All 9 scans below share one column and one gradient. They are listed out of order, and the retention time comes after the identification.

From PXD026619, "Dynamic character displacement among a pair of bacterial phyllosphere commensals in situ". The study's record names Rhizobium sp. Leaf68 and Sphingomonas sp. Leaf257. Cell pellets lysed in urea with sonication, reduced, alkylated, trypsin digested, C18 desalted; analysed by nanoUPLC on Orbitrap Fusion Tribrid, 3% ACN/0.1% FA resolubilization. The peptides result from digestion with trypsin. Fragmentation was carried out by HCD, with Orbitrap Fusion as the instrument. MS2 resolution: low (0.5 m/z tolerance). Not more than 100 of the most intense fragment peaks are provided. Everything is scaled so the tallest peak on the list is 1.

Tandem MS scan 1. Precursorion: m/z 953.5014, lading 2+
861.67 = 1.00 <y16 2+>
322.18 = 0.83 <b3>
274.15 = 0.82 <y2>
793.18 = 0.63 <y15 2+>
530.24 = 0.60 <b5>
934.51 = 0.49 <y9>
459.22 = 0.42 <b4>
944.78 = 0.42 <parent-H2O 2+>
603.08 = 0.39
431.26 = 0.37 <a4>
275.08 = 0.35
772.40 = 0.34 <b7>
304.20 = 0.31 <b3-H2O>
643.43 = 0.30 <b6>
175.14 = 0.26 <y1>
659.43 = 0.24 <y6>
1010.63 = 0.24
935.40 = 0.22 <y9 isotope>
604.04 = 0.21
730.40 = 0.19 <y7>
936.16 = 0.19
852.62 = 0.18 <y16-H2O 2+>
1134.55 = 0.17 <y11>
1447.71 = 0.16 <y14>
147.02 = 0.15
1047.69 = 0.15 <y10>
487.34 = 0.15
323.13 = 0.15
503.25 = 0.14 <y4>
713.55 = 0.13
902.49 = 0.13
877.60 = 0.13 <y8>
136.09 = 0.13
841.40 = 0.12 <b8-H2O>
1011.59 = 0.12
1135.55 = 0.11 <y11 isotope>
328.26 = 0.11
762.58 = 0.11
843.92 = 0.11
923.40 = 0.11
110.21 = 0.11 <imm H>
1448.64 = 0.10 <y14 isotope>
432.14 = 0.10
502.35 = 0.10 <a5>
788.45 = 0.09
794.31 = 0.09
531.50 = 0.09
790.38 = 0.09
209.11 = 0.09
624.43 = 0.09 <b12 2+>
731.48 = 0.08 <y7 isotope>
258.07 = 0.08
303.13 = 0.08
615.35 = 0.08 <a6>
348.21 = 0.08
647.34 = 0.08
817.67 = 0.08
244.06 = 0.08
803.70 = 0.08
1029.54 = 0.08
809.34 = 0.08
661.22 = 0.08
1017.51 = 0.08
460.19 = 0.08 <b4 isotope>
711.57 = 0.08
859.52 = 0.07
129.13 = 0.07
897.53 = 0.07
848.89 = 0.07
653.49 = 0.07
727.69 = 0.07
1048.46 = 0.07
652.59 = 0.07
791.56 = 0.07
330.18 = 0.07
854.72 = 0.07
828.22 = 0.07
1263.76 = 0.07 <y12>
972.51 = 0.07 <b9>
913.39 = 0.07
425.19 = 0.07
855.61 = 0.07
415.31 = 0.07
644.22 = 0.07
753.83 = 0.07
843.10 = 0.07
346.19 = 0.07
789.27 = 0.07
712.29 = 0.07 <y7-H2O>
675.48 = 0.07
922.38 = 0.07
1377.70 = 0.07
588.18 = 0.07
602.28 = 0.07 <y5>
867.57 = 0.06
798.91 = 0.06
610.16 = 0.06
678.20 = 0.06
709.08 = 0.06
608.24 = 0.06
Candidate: AIHHALESLGFAGVNDVR
Assignment confidence: 99%
RT (min): 59.8

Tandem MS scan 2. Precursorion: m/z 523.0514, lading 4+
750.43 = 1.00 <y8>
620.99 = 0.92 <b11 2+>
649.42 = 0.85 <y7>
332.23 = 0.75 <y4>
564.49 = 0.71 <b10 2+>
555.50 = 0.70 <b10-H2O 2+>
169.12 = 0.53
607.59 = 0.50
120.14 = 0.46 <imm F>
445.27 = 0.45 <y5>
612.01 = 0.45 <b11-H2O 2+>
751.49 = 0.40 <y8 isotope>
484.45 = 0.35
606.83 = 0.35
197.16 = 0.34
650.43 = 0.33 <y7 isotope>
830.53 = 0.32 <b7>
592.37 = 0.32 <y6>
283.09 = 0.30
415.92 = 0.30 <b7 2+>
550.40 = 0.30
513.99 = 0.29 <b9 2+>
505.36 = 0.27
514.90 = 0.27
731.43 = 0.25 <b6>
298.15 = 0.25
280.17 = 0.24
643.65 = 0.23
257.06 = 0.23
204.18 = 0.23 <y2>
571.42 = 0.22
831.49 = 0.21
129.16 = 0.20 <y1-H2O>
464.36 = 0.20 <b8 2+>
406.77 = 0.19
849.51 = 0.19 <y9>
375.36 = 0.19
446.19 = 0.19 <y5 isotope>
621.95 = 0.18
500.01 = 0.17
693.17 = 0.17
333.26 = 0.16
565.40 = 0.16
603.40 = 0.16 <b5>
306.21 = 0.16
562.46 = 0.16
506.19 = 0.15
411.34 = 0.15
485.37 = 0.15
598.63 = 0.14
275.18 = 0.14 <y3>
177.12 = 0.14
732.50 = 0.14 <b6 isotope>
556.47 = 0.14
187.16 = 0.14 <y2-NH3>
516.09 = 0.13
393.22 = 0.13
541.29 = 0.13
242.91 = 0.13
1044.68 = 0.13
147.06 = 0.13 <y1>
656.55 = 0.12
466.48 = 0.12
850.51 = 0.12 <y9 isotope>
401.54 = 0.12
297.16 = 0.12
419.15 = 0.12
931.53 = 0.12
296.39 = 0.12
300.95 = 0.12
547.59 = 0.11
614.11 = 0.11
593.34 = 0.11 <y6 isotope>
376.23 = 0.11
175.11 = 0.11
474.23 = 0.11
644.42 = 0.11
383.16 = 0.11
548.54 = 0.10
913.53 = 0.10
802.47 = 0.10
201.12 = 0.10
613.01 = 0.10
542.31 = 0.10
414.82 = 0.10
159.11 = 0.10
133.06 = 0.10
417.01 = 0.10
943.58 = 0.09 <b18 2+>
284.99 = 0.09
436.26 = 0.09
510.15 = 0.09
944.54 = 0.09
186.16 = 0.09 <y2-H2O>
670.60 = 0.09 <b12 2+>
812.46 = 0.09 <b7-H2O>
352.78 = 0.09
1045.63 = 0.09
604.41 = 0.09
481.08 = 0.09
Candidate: MRDLSKVPVTIVTGFLGAGK
Assignment confidence: 99%
RT (min): 99.7

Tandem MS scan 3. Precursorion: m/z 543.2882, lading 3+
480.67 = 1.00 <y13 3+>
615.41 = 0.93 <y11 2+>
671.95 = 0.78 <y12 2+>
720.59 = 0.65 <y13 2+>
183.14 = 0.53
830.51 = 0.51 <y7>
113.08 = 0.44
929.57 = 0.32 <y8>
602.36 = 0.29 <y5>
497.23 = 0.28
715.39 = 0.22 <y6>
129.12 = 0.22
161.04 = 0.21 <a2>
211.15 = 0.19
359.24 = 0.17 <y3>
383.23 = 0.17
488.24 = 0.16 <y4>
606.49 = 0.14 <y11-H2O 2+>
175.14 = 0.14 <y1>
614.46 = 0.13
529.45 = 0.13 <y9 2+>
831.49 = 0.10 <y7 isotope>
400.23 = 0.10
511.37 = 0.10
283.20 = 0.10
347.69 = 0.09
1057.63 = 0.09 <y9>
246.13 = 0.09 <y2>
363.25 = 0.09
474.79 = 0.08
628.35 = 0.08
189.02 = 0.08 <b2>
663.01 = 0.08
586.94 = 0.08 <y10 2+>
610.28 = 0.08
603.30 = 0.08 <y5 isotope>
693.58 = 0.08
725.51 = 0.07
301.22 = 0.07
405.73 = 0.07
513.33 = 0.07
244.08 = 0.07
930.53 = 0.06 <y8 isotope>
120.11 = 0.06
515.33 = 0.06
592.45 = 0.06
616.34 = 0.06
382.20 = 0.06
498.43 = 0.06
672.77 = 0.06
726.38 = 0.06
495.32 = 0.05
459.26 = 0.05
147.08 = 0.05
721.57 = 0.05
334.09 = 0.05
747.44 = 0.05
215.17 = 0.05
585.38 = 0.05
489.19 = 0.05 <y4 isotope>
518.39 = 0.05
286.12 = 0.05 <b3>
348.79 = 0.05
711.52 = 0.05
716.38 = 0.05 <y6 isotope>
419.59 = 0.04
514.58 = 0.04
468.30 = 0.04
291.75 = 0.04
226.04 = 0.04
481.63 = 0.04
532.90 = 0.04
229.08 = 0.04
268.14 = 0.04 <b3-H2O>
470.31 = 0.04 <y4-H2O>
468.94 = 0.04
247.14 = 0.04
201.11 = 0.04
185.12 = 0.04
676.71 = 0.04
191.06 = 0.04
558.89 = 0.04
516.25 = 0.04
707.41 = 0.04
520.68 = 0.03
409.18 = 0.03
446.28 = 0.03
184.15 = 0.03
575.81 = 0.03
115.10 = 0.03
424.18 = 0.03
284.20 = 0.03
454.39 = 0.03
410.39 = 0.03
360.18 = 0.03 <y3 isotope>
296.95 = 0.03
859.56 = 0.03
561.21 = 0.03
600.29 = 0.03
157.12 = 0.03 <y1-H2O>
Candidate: GMPLGDKVDLNELAR
Assignment confidence: 99%
RT (min): 68.5

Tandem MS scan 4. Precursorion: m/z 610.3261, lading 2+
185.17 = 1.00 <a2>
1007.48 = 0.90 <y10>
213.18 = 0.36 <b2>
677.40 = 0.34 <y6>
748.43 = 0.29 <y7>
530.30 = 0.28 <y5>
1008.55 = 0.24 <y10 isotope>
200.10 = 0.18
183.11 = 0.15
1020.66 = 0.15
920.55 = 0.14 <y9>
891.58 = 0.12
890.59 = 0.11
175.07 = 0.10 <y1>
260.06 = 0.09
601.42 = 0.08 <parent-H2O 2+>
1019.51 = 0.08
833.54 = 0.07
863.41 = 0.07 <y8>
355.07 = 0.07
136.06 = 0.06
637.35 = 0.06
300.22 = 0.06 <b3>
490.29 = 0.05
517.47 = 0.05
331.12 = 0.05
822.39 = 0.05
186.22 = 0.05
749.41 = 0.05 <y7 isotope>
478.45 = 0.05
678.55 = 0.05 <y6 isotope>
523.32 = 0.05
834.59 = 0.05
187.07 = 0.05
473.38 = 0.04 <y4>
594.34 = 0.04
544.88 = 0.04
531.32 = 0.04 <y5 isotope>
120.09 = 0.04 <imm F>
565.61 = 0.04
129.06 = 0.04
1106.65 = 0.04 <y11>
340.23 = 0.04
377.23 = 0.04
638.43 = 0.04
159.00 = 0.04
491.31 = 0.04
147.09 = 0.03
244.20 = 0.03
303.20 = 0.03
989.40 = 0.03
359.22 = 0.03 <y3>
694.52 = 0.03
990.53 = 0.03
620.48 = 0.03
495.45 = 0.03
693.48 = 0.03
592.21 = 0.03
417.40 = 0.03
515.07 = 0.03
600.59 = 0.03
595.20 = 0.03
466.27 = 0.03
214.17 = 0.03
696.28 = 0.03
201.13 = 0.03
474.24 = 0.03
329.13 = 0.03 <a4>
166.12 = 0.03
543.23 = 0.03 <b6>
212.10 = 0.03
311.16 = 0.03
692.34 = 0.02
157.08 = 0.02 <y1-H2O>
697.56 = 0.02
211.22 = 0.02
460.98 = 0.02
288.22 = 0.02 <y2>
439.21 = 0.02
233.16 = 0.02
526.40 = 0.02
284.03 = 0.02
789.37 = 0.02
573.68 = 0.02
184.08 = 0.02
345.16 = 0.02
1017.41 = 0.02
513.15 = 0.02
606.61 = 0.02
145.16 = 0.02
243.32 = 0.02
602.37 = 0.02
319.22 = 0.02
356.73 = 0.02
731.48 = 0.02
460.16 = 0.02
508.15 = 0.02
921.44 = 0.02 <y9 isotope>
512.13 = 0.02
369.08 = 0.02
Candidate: IVSGDAFGNALR
Assignment confidence: 99%
RT (min): 54.7

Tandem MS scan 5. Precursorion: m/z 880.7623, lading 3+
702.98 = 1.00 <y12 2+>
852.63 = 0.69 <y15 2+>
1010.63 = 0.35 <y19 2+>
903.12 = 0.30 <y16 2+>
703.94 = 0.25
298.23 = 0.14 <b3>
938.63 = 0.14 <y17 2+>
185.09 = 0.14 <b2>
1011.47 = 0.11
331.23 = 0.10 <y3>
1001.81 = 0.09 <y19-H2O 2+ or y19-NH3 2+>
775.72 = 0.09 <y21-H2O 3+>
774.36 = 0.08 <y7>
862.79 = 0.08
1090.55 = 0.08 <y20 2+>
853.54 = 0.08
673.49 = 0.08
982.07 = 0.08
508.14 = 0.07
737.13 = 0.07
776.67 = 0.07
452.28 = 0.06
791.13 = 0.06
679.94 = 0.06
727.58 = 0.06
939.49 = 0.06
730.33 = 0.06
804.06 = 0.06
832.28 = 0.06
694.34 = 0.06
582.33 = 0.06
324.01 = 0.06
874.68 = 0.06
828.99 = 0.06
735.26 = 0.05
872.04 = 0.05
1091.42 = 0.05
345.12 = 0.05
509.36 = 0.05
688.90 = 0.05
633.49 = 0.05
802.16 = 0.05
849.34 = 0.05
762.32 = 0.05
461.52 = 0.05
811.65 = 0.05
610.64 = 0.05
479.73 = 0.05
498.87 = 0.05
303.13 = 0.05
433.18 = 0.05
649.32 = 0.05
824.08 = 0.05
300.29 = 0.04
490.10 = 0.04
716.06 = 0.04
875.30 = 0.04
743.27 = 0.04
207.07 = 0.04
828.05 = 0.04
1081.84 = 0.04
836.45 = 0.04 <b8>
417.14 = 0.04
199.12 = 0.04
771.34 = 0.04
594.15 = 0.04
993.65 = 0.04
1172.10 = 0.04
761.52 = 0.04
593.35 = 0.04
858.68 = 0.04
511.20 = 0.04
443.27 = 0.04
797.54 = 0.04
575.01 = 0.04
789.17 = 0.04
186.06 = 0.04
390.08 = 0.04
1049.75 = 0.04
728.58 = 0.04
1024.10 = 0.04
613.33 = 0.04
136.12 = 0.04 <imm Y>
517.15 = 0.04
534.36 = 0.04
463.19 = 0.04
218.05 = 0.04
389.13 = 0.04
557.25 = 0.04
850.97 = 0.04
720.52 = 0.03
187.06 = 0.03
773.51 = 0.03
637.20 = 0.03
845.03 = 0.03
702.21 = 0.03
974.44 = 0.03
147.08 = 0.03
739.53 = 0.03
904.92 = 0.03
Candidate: LAIYC[Carbamidomethyl]GSATPSDPQYIETARDVGR
Assignment confidence: 99%
RT (min): 63.8

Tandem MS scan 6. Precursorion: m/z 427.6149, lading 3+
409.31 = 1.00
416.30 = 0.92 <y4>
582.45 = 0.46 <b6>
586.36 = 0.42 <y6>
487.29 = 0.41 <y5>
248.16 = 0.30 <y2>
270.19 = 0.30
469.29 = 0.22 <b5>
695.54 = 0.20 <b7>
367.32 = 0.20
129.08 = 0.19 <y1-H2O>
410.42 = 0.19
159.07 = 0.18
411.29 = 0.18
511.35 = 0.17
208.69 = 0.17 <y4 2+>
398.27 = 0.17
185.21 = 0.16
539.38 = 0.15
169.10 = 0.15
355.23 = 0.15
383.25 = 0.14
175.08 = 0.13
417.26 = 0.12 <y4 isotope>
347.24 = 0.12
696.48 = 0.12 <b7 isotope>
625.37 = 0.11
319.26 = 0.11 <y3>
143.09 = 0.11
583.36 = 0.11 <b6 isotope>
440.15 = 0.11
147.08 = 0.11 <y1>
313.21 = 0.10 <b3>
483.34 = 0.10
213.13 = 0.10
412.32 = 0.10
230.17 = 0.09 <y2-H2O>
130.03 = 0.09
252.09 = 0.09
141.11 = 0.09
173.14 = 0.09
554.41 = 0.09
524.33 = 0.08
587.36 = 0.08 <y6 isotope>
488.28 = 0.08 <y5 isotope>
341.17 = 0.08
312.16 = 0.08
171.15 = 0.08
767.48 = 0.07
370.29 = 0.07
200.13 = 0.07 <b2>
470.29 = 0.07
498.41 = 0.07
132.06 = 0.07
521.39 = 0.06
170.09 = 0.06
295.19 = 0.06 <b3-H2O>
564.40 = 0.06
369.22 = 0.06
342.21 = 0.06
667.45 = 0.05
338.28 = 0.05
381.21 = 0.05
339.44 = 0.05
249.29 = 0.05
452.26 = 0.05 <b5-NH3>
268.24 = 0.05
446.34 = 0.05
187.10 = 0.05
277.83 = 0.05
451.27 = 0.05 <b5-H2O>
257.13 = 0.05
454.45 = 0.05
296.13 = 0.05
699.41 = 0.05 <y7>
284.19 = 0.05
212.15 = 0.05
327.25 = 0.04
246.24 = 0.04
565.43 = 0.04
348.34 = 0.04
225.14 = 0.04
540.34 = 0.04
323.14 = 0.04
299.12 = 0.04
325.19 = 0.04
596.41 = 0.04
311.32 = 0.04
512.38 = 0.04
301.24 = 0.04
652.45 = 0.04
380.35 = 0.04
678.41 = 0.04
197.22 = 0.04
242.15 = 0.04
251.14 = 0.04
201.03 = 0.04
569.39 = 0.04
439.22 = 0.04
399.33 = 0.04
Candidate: AKLVGLIVAPATK
Assignment confidence: 99%
RT (min): 60.4

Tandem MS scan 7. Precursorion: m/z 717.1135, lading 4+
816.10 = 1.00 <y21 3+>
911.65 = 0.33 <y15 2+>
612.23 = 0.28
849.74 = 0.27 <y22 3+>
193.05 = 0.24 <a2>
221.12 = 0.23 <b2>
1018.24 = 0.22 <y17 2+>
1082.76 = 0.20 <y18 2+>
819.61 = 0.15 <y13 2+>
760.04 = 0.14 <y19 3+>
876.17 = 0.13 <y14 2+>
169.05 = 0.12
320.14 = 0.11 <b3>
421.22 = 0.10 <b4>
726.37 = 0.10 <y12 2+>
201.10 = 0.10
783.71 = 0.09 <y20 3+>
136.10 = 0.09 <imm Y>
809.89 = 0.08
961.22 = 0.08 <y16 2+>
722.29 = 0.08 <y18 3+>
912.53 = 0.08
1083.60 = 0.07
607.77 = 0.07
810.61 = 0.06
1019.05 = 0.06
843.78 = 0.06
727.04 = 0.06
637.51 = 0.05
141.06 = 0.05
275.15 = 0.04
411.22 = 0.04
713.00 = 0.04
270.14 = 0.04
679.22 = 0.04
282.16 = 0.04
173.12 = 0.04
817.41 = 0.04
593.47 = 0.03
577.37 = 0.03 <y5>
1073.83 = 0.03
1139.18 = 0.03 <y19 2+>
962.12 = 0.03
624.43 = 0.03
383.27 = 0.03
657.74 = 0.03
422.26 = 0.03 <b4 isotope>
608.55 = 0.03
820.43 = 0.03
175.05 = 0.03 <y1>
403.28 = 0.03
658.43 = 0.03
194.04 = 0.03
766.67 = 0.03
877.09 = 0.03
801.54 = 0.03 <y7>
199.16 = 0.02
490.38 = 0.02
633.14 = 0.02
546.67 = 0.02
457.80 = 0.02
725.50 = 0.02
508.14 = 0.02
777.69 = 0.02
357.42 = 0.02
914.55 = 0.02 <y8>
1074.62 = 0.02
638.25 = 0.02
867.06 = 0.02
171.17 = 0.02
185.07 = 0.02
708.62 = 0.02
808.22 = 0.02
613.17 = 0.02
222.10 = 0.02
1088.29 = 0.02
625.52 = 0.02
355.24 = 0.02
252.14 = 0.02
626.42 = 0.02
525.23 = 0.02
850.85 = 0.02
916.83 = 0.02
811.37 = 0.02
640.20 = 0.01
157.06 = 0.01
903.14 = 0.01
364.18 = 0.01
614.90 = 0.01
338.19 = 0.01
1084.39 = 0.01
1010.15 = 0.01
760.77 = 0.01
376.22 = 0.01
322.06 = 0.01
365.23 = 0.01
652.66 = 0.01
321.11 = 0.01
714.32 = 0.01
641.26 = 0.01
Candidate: GYVTPALENVALWHERDISHSSVER
Assignment confidence: 99%
RT (min): 71.9

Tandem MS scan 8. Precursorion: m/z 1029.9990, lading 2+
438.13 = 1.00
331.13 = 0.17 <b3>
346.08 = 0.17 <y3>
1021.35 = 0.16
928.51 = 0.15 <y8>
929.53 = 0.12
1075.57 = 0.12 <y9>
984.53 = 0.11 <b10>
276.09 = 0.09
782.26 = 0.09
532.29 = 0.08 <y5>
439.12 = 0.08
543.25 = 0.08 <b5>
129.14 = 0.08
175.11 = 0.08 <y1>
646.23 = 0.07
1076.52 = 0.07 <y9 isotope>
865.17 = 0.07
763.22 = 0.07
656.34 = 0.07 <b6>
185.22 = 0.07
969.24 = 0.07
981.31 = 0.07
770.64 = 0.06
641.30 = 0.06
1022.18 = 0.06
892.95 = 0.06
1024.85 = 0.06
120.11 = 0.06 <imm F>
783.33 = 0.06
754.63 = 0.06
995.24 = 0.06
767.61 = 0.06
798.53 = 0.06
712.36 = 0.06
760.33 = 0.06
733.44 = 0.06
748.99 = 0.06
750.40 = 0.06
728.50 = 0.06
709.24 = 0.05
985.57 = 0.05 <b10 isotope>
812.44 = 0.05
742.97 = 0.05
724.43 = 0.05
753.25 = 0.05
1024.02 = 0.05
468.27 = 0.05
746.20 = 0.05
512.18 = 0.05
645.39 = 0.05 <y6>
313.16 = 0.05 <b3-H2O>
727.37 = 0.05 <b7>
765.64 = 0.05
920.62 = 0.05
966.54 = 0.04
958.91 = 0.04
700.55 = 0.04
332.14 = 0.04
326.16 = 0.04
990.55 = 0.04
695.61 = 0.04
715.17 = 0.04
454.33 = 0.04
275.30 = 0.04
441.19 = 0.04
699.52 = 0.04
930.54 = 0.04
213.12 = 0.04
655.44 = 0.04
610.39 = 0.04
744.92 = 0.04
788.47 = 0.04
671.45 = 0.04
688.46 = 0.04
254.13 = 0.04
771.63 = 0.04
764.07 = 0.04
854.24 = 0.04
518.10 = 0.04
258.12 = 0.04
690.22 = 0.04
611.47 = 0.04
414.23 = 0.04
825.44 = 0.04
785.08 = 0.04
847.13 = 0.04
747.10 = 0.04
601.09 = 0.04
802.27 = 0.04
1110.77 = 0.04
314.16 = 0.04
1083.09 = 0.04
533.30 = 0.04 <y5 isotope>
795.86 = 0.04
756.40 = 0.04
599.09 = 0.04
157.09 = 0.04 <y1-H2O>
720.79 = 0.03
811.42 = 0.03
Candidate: KSDPDLAAADFPWIADNGR
Assignment confidence: 99%
RT (min): 84.9

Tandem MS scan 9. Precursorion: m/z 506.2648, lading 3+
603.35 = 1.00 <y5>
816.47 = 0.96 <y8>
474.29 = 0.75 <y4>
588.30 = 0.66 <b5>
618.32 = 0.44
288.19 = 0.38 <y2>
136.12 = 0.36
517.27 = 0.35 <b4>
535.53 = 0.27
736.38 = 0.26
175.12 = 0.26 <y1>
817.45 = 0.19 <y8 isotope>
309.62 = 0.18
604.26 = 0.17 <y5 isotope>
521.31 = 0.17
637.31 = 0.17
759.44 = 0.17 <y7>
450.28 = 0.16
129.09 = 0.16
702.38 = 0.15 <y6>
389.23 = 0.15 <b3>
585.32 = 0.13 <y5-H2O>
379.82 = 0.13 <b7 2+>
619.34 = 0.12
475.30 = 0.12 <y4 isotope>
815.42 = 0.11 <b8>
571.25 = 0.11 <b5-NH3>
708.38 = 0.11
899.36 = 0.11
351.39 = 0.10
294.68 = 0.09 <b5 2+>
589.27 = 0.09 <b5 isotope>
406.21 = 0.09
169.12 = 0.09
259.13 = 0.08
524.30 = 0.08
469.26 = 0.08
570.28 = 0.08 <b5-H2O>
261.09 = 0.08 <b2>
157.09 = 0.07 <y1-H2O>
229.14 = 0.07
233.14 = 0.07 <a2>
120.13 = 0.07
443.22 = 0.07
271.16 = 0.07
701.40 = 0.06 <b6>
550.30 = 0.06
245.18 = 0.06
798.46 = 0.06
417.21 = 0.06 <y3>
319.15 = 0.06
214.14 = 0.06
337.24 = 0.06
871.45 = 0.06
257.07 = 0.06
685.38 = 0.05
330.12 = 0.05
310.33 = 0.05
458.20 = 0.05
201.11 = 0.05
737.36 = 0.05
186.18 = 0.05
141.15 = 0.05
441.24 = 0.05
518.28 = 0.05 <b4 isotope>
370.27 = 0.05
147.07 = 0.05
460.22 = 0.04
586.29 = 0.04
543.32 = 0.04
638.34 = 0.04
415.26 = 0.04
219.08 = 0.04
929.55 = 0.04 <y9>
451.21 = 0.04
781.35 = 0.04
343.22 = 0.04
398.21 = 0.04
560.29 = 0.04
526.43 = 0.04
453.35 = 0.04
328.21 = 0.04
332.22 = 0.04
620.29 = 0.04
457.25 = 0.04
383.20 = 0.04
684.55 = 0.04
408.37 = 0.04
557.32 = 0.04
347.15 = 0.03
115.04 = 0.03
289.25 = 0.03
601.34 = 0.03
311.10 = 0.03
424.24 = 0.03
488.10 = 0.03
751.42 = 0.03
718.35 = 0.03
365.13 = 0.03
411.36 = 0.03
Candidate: M[Oxidation]LQQAIGGVEGEIR
Assignment confidence: 99%
RT (min): 56.7